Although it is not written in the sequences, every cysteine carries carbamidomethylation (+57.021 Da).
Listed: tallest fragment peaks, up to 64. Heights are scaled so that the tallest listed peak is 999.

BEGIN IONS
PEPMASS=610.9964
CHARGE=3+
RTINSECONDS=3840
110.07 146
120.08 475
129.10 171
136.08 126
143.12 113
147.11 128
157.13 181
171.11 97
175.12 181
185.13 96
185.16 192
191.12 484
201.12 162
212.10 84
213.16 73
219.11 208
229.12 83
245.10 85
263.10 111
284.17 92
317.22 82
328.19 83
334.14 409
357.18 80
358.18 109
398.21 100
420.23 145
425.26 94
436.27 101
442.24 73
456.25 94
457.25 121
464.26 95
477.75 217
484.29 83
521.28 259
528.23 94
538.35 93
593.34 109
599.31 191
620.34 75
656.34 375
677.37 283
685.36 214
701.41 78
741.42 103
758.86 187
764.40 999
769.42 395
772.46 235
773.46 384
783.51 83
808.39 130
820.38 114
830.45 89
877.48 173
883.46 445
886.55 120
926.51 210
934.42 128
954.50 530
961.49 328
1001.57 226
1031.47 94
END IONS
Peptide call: DRIVDGLNAISGVTCLK
Est. probability: 99%
Alternative assignments: nothing close
Chemical formula: C77H135N23O26S
Error: +0.2 ppm
Explained intensity: 41%
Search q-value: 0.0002
Taxon: Dehalobacter restrictus
Measured neutral mass: 1829.967 Da
Order not fixed by the main ion series: D1-V4, C15-L16
Ions assigned: y7+ at 764.40, b9+ at 954.50, b8+ at 883.46, b7+ at 769.42, b6+ at 656.34, y6+ at 677.37, y4+ at 521.28, b9++ at 477.75, a9+ at 926.51, b5+ at 599.31, y8+ at 877.48, y1-H2O+ at 129.10, y3+ at 420.23, y1+ at 147.11, a7+ at 741.42, internal IVD at 328.19, b4+ at 484.29, y5+ at 620.34, b8++ at 442.24

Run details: The sample comes from Dehalobacter restrictus. Enzyme: trypsin. The measurements used Orbitrap Exploris 480 as the mass spectrometer and HCD for fragmentation.